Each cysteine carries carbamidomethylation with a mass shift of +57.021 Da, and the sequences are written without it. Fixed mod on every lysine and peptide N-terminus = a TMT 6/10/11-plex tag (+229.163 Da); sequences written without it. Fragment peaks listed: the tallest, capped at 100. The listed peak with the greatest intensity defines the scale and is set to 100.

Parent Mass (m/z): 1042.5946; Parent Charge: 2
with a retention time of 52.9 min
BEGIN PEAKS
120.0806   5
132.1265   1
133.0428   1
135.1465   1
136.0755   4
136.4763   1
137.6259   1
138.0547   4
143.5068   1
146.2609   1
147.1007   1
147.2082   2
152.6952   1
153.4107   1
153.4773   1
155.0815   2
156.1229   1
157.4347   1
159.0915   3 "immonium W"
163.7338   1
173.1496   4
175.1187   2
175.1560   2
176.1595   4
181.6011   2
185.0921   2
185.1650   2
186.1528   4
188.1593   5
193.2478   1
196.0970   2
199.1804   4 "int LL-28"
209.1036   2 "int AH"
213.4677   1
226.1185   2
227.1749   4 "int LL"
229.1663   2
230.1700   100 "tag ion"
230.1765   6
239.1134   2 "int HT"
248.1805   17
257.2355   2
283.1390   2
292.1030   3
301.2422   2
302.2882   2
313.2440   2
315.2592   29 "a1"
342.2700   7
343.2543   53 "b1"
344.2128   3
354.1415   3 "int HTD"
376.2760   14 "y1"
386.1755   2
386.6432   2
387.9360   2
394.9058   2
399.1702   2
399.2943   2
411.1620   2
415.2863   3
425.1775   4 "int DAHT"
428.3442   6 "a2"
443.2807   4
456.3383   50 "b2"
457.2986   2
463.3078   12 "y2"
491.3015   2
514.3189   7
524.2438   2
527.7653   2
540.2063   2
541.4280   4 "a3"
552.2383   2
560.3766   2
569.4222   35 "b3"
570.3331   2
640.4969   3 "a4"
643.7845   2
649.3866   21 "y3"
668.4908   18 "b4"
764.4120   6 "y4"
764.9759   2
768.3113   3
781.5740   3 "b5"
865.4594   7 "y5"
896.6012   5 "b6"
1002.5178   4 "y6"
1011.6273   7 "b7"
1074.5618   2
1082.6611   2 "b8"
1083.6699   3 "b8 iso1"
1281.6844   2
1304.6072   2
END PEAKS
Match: ILLVIDDAHTDWSK
ID confidence: 0.99
Other possibilities: none in contention
Formula: C90[13C]8H156N20[15N]2O27
Calculated monoisotopic mass: 2083.1719 Da
Mass error: +1.3 ppm
Share of listed intensity explained: 71%
Bonds covered: 13 of 13
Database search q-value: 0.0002
Taxon: Rattus norvegicus
Neutral mass: 2083.175 Da
Order not fixed by the main ion series: none

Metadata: Derived from Rattus norvegicus. Sample conditions: material: whole brain. Proteolysis: trypsin. Acquisition: HCD on Orbitrap Fusion.